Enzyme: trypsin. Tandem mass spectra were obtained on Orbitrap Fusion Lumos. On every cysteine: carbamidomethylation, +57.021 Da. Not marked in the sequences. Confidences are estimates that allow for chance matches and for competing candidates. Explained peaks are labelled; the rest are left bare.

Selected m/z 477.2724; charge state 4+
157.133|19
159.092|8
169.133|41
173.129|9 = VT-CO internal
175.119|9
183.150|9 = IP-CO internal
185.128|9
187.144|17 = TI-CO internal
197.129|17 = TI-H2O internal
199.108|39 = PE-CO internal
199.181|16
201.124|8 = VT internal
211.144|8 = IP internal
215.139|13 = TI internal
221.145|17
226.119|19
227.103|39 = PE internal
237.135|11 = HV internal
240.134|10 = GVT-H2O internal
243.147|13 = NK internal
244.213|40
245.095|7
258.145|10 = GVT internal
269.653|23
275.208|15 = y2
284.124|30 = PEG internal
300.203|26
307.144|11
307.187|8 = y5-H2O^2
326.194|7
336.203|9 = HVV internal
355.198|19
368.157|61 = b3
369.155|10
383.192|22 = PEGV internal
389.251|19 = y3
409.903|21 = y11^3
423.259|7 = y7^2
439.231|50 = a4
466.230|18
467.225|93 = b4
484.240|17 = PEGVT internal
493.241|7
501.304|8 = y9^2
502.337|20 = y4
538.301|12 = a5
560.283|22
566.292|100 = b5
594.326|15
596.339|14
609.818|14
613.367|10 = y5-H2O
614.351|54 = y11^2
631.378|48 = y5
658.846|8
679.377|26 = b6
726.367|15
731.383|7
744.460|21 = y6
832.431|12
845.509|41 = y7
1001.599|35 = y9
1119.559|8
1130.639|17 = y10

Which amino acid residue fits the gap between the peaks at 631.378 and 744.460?
A residue mass of 113.084, that of leucine or isoleucine (L/I), matches the observed gap of 113.082.

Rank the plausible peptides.
TEHVVIPEGVTIEINKK
ID confidence: confident

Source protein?
60S ribosomal protein L9, putative (EHI_193080, C4M9B0), residues 8 to 24.

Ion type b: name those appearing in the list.
b3, b4, b5 and b6.